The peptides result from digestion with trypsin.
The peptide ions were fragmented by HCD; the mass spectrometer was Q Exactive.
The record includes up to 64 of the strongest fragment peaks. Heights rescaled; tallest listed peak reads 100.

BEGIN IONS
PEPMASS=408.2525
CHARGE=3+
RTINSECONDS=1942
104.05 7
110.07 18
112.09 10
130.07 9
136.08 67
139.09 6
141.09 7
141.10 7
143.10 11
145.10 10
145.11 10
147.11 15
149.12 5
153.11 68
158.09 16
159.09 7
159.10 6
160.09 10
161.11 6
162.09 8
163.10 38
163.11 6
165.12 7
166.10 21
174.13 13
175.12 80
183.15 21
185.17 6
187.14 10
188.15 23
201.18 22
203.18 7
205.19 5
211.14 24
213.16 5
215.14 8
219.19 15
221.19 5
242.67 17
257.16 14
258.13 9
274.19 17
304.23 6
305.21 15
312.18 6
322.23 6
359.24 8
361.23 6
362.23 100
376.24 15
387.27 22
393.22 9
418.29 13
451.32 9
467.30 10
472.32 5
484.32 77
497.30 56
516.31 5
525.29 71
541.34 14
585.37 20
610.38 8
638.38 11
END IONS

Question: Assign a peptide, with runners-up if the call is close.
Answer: [iTRAQ8plex]-GYITPLVR
Confidence in the match: almost certain

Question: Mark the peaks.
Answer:
mz,ion
175.12,y1 +R
274.19,y2 +V
387.27,y3 +L
484.32,y4 +P
242.67,y4++
585.37,y5 +T
362.23,b1 +[iTRAQ8plex]-G
525.29,b2 +Y
638.38,b3 +I
158.09,y1-NH3
257.16,y2-NH3
467.30,y4-NH3
497.30,a2
610.38,a3
183.15,PL-CO internal
185.17,LV-CO internal
187.14,IT-CO internal
211.14,PL internal
213.16,LV internal
215.14,IT internal
112.09,R-NH3 immonium
136.08,Y immonium